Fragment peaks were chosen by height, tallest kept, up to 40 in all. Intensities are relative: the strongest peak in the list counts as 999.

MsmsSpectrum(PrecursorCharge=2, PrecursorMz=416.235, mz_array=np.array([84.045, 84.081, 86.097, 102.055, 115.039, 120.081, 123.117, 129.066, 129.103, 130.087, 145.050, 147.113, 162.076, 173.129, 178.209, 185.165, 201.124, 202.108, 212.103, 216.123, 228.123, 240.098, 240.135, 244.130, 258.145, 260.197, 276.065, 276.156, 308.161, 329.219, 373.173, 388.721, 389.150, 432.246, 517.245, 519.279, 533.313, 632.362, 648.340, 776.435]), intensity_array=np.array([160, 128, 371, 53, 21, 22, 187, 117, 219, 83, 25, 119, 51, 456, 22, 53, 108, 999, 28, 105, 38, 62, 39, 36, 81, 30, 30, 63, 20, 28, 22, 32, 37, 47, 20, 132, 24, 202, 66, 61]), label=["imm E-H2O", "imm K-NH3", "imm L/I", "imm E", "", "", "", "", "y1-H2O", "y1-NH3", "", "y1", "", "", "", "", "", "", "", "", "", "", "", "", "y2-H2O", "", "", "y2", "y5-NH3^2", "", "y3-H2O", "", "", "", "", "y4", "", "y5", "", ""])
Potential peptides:
1) QALKN[Deamidated]EK | fairly confident
Modifications: deamidation on N5
Bonds covered: 4 of 6
Order not shown by the fragments: Q1-A2, K4-N5

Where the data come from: Sample: Borreliella burgdorferi. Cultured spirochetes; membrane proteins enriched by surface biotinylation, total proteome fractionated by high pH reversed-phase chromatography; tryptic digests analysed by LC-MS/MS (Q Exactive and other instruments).